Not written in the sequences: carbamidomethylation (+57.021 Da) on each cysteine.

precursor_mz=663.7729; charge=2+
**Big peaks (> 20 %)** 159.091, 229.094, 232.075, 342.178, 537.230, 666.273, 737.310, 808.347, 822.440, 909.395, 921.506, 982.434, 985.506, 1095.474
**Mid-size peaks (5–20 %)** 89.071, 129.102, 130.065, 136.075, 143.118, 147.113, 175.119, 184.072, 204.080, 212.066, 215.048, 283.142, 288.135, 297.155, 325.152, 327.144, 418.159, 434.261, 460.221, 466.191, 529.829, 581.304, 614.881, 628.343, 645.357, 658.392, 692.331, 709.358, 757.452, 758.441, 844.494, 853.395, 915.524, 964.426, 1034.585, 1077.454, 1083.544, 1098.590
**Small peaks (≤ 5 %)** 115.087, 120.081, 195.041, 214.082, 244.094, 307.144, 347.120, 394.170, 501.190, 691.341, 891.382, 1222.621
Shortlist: {"ACWTAAEACMR": "high"}
Mods: only the fixed ones
Molecular formula: C53H83N17O17S3
Explained intensity: 48%
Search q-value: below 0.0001
Protein: Proliferation-associated protein 2G4, putative (TGME49_279390, S8GGC0)
Organism: Toxoplasma gondii
Order taken from the database: A1-C2, C9-M10
Assigned peaks:
mz,ion
175.119,y1
466.191,y3
537.230,y4
666.273,y5
737.310,y6
808.347,y7
909.395,y8
1095.474,y9
232.075,b2
418.159,b3
891.382,y8-H2O
1077.454,y9-H2O
501.190,b4-H2O
204.080,a2
288.135,int. WT
347.120,int. CW
159.091,Imm-W

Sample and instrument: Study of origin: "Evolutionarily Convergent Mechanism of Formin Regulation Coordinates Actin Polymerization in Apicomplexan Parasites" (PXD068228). Sample organism: Toxoplasma gondii ME49. The sample: strain: ME49; extract: in-gel tryptic digest. Digestion was done with trypsin. Recorded on Orbitrap Eclipse.